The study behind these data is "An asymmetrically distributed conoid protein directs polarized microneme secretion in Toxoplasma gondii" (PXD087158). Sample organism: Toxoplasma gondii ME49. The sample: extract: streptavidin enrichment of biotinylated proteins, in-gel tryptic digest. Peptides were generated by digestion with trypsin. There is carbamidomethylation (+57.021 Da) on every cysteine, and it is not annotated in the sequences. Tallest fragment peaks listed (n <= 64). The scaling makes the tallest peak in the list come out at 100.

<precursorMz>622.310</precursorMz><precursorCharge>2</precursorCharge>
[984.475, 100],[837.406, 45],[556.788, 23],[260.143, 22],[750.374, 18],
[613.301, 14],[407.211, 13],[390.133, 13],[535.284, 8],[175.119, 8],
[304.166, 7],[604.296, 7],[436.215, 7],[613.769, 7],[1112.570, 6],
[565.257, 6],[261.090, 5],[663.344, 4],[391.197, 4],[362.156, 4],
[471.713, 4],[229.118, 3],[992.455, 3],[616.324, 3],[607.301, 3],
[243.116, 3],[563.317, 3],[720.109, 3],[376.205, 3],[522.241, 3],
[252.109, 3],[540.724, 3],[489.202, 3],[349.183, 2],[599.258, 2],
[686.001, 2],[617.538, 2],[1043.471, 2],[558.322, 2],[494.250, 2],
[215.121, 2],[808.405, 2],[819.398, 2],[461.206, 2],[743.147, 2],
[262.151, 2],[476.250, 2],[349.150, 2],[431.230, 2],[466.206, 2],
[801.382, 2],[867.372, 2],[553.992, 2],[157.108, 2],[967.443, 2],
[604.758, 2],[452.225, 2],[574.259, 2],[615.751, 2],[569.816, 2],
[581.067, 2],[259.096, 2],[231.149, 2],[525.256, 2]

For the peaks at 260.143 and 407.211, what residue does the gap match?
Gap 147.068: phenylalanine (F), residue mass 147.068.

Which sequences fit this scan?
MKFSSQVSSSR (prob. 0.99)

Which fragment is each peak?
984.475	y9
837.406	y8
556.788	y10(2+)
260.143	b2
750.374	y7
613.301	precursor-H2O(2+)
407.211	b3
535.284	y5
175.119	y1
436.215	y4
1112.570	y10
663.344	y6
243.116	b2-NH3
349.183	y3
808.405	b7
819.398	y8-H2O
262.151	y2
157.108	y1-H2O
967.443	y9-NH3

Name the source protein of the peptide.
Ribosomal protein RPL26 (RPL26, A0A125YI80), residues 1 to 11.

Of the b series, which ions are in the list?
b2, b3 and b7.

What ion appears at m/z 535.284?
Peak m/z 535.284 -> y5: the last 5 residues (VSSSR), charge 1+.